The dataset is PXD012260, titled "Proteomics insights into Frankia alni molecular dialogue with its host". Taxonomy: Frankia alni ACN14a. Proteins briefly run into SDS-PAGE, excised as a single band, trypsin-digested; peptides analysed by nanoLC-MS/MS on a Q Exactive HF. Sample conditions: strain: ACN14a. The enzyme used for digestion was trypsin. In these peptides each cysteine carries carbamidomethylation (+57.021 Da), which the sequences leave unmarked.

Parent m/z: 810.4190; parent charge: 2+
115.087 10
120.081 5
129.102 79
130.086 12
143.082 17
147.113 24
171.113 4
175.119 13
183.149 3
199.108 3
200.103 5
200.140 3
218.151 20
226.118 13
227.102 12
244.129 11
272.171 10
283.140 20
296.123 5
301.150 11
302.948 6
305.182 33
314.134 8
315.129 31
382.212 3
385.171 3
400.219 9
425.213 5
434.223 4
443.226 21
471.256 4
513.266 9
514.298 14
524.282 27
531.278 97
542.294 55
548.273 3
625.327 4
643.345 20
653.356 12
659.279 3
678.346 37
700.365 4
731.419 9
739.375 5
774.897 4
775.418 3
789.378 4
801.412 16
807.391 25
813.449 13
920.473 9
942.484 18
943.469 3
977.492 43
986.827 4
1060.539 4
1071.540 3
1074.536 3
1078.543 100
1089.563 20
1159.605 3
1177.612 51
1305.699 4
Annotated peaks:
147.11: y1
218.15: y2
305.18: y3
434.22: y4
531.28: y5
678.35: y6
807.39: y7
920.47: y8
977.49: y9
1078.54: y10
1177.61: y11
1305.70: y12
653.36: y12²⁺
739.38: y14²⁺
774.90: y15²⁺
143.08: b2
200.10: b3
315.13: b4
443.23: b5
542.29: b6
643.35: b7
700.37: b8
813.45: b9
942.48: b10
1089.56: b11
129.10: y1-H2O
130.09: y1-NH3
200.14: y2-H2O
513.27: y5-H2O
789.38: y7-H2O
1060.54: y10-H2O
1159.61: y11-H2O
425.21: b5-H2O
524.28: b6-H2O
625.33: b7-H2O
1071.54: b11-H2O
115.09: a2
514.30: a6
801.41: p-H2O²⁺
171.11: int(GI)
199.11: int(PE-CO)
227.10: int(PE)
244.13: int(DK)
296.12: int(PES-H2O)
301.15: int(GDK)
314.13: int(PES)
385.17: int(PESA)
400.22: int(GDKV)
120.08: Imm-F
Suggested sequence: AAGDKVTGIEFPESAK - 99%
Molecular formula: C71H114N18O25
Precursor error: +2.0 ppm
Bonds covered: 15 of 15
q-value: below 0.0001
Observed mass: 1618.823 Da